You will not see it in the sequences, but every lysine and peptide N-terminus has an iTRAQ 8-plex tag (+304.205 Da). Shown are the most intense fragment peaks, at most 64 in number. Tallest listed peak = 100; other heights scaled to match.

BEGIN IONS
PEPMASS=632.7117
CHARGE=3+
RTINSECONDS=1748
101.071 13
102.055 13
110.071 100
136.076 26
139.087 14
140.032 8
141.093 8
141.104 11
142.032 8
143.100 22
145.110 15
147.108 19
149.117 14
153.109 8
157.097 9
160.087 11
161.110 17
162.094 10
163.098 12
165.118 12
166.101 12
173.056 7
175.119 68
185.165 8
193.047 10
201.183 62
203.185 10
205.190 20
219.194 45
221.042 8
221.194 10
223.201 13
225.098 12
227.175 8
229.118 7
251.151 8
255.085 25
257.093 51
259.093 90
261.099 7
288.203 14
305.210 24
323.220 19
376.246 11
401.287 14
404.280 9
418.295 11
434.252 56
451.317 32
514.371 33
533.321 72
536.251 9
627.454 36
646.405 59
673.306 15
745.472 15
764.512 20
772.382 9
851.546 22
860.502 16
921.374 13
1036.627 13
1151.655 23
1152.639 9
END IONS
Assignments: 110.071: Imm-H | 533.321: b2 | 175.119: y1 | 646.405: b3 | 434.252: b1 | 627.454: y5 | 514.371: y4 | 305.210: tag ion | 1151.655: y10 | 851.546: y7 | 764.512: y6 | 860.502: b5 | 745.472: b4 | 288.203: y2 | 401.287: y3 | 102.055: Imm-E | 1036.627: y9 | 101.071: Imm-Q | 225.098: int SH | 251.151: int HL | 227.175: int LL | 173.056: int DG
Candidate: EVLVDGQSHLLLIR
ID confidence: very strong
Molecular formula: C78[13C]7H146N23[15N]O24; Calculated monoisotopic mass: 1895.1147 Da; Share of listed intensity explained: 46%; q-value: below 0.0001; Order not fixed by the main ion series: G6-Q7

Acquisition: The origin of the sample is Acanthochromis polyacanthus. Sample details: material: whole brain; time: juvenile, 5 weeks old; extract: protein, tryptic peptides, SCX fractionated; mixed channels: control and elevated CO2 (short-term, long-term, inter-generational) for sensitive and tolerant parental phenotypes. Protease: trypsin. These spectra were measured on Q Exactive HF.